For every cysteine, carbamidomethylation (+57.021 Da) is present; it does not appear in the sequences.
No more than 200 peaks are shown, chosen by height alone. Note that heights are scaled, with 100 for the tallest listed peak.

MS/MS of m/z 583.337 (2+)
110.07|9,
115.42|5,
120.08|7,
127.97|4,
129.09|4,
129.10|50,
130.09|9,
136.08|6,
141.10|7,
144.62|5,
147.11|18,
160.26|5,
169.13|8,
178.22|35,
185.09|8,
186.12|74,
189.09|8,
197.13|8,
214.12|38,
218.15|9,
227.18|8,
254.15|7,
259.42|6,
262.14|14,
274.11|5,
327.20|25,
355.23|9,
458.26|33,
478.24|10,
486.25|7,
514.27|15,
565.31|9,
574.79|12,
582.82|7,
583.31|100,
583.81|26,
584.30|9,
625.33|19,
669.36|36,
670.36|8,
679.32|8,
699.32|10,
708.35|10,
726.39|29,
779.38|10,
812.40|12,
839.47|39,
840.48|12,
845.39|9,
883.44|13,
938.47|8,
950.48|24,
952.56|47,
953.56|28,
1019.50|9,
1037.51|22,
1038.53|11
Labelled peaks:
147.11 → y1+
218.15 → y2+
726.39 → y7+
839.47 → y8+
952.56 → y9+
214.12 → b2+
327.20 → b3+
129.10 → y1-H2O+
130.09 → y1-NH3+
186.12 → a2+
110.07 → imm. H
840.48 → y8+ isotope
953.56 → y9+ isotope
Suggested sequence: NVLLTNGHVAK
Conf.: confident, 99%
Mods: none
Formula: C51H88N16O15
Theoretical neutral mass: 1164.6615 Da
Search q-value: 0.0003
Organism: Homo sapiens
Residues whose order the peaks leave open: N1-V2, T5-V9

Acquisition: Source organism: Homo sapiens. Sample conditions: material: retinal pigment epithelium, organelle-enriched fraction; clinical group: no AMD (Minnesota Grading System stage 1). Proteolytic enzyme: trypsin. Data were collected on Orbitrap Fusion Lumos.